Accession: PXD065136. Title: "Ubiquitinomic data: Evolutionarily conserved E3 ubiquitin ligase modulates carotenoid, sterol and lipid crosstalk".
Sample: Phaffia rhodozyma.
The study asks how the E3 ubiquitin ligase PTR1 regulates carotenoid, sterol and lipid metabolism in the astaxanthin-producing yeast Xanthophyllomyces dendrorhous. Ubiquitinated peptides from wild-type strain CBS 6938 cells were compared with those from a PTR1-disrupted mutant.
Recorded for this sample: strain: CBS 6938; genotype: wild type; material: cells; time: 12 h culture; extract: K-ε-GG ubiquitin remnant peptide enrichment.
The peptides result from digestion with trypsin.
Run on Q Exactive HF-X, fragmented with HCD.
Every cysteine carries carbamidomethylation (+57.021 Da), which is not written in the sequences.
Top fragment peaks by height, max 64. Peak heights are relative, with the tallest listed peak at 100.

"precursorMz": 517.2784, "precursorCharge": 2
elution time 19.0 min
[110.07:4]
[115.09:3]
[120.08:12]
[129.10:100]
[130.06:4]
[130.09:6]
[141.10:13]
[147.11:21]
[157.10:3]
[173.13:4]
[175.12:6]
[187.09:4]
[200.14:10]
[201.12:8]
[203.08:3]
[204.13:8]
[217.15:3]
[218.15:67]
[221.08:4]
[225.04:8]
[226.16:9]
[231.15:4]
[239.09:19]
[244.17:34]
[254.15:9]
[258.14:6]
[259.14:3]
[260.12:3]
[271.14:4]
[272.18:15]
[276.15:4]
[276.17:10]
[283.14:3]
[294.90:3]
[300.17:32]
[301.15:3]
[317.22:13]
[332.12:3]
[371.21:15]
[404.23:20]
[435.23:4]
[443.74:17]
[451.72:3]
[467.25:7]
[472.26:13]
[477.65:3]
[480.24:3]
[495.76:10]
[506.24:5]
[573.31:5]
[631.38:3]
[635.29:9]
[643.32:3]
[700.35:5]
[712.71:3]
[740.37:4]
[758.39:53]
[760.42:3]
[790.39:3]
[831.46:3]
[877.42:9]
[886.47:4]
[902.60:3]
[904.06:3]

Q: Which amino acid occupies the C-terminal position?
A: It is lysine (K).

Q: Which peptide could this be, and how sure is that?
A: FKGQTPMPK 99%

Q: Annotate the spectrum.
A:
147.11  y1
244.17  y2
472.26  y4
573.31  y5
758.39  y7
886.47  y8
443.74  y8++
276.17  b2
790.39  b7
129.10  y1-H2O
130.09  y1-NH3
226.16  y2-H2O
740.37  y7-H2O
435.23  y8-NH3++
259.14  b2-NH3
120.08  Imm-F

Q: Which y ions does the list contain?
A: y1, y2, y4, y5, y7 and y8.